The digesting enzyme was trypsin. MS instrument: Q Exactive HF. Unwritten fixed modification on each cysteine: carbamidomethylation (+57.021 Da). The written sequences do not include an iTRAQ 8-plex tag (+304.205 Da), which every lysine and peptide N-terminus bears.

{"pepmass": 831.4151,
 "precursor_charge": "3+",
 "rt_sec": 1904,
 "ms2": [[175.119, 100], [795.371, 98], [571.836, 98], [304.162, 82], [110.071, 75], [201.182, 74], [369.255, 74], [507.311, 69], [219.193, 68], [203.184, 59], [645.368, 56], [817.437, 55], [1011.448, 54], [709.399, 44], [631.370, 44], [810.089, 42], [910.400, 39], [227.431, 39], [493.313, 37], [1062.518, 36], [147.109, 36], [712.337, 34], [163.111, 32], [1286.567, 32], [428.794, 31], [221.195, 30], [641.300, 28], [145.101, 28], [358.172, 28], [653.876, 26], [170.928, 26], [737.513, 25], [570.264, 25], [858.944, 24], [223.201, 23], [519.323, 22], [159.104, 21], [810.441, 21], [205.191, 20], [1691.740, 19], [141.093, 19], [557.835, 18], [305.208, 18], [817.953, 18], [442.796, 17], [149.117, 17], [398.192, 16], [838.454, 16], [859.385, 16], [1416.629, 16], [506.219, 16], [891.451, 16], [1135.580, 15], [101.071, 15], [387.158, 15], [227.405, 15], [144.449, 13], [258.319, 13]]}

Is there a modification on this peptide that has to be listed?
Yes, the peptide has oxidation on M9.

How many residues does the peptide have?
The peptide is 15 residues long.

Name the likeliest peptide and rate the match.
KFEEFQTDM(ox)AAHEER
Estimated probability: 99%

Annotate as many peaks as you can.
101.071 [immonium Q]; 110.071 [immonium H]; 175.119 [y1]; 304.162 [y2]; 369.255 [b1^2]; 442.796 [b2^2]; 507.311 [b3^2]; 570.264 [y4]; 571.836 [b4^2]; 641.300 [y5]; 645.368 [b5^2]; 709.399 [b6^2]; 712.337 [y6]; 737.513 [b1]; 795.371 [y7-CH4SO]; 810.089 [precursor-CH4SO^3]; 817.437 [b8^2]; 910.400 [y8-CH4SO]; 1011.448 [y9-CH4SO]; 1286.567 [y11-CH4SO]; 1691.740 [y14-CH4SO]

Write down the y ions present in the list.
y1, y2, y4, y5 and y6.

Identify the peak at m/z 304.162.
The peak at m/z 304.162 is the ion y2, which here means the last 2 residues (ER), charge 1+.

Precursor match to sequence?
The calculated value is m/z 831.4160, and the resulting error is -1.1 ppm.

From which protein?
Spectrin alpha chain, non-erythrocytic 1 (A0A8C2SGB4), residues 190 to 204; it is shared, with other genes numbering 4.